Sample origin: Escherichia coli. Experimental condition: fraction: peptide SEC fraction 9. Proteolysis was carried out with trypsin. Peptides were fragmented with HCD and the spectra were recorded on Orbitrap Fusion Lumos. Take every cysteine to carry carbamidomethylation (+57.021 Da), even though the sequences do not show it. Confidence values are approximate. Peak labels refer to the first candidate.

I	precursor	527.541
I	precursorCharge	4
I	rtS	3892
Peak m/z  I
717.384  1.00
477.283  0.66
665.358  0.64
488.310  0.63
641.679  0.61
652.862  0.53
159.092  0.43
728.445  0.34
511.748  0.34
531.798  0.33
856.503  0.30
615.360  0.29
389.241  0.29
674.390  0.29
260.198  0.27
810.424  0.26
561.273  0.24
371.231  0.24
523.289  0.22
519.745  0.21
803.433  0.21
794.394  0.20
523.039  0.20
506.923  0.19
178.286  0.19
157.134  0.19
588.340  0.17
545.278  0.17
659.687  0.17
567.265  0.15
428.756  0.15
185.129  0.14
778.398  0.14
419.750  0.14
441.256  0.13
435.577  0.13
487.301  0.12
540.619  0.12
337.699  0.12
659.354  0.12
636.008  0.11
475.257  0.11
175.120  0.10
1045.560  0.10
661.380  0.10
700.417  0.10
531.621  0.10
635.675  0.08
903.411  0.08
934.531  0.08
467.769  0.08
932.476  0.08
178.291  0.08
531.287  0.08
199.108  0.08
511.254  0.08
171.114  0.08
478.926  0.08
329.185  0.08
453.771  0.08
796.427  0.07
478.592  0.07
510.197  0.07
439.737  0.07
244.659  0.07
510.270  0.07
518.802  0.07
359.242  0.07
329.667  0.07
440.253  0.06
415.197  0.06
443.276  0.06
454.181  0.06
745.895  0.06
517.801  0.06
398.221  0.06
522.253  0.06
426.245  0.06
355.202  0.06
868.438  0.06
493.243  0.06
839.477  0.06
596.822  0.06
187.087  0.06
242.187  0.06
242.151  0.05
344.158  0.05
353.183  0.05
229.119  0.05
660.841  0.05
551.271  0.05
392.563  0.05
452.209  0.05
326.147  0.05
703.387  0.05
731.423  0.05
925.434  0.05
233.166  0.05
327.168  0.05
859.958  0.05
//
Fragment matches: a2 (157.134); imm(W) (159.092); internal-AV (171.114); b2 (185.129); internal-VE (229.119); internal-QL (242.151); y2-H2O (242.187); y4 2+ (244.659); y2 (260.198); y5-NH3 2+ (329.185); y5 2+ (337.699); y3-H2O (371.231); y3 (389.241); b10 3+ (392.563); internal-EWV (415.197); b11 3+ (435.577); b8 2+ (467.769); b12 3+ (478.592); b12 3+ isotope (478.926); y4 (488.310); prec-H2O 4+ (523.039); y8 2+ (523.289); b9 2+ (531.798); b13 3+ (540.619); b10 2+ (588.340); y15 3+ (641.679); b11 2+ (652.862); y16 3+ (665.358); y5 (674.390); b6 (700.417); b12 2+ (717.384); y6 (803.433); b13 2+ (810.424); b14 2+ (859.958); y7 (932.476); b8 (934.531); y8 (1045.560)
Candidate: LAVRPYPHQLEEWVELK (confidence 0.99)
Theoretical neutral mass: 2106.1262 Da
Intensity explained: 53%
Backbone bonds with an ion: 11 of 16
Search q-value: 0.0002
Measured neutral mass: 2106.135 Da
Residues whose order the peaks leave open: V3-Y6, P7-H8, L16-K17